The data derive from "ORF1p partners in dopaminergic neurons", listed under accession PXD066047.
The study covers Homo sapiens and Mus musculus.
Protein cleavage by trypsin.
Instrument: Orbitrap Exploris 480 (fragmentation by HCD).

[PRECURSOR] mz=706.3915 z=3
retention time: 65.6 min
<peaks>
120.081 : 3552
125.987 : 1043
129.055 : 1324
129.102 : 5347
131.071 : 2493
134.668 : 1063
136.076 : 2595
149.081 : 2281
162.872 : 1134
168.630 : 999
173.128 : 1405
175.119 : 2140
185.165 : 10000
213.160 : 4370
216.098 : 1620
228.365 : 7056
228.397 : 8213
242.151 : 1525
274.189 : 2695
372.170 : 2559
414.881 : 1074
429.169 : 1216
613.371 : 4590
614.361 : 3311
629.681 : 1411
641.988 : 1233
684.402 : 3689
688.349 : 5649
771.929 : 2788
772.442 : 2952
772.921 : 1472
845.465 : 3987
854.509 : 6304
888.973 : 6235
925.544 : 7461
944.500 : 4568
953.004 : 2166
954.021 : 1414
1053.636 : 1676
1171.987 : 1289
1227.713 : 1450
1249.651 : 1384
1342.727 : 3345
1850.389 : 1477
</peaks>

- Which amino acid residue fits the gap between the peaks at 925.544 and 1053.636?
  With a residue mass of 128.095, lysine (K) matches the gap of 128.092.

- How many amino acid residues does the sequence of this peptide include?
  Number of residues: 20.

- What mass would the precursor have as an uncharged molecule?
  Neutral mass: 2116.153 Da; formula: (m/z − 1.00728) × 3.

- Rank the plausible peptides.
  VLQSFTVDSSKAGLAPLEVR, 0.99

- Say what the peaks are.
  {"175.119": "y1", "274.189": "y2", "613.371": "y5", "684.402": "y6", "854.509": "y8", "925.544": "y9", "1053.636": "y10", "1227.713": "y12", "614.361": "y12++", "1342.727": "y13", "771.929": "y15++", "845.465": "y16++", "888.973": "y17++", "953.004": "y18++", "213.160": "b2", "944.500": "y18-NH3++", "185.165": "a2", "216.098": "QS internal", "242.151": "LQ internal", "120.081": "Imm-F"}

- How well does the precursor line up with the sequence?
  The calculated m/z is 706.3915, so the error is -0.1 ppm.

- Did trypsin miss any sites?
  Uncut after K11; total 1.

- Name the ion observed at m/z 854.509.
  The ion y8 accounts for m/z 854.509: the last 8 residues (GLAPLEVR), charge 1+.